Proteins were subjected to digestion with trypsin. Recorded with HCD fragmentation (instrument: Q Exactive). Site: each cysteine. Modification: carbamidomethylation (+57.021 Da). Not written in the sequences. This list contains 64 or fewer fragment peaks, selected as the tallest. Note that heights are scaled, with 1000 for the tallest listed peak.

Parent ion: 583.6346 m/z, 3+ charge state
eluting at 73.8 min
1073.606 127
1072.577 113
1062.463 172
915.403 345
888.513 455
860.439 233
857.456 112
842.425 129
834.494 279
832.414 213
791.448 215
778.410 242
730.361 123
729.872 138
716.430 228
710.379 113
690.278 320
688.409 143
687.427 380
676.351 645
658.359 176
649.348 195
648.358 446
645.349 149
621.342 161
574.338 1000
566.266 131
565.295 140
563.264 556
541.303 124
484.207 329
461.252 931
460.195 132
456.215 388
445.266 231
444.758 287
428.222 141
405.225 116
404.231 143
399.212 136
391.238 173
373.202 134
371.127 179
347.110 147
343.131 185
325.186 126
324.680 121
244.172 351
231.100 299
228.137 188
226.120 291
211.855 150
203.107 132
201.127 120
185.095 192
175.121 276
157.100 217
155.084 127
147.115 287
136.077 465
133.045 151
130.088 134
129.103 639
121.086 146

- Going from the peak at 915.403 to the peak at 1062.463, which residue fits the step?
  With a residue mass of 147.068, phenylalanine (F) matches the gap of 147.060.

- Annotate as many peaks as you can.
  175.121  y1 +R
404.231  y4 +GAT
461.252  y5 +G
574.338  y6 +I
687.427  y7 +I
834.494  y8 +F
231.100  b2 +TE
690.278  b6
915.403  b8 +PQ
1062.463  b9 +F
203.107  a2
228.137  int(IGG)
460.195  int(ICAD)
133.045  imm. C(cam)

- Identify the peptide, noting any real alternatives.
  - TEICADPQFIIGGATR 0.99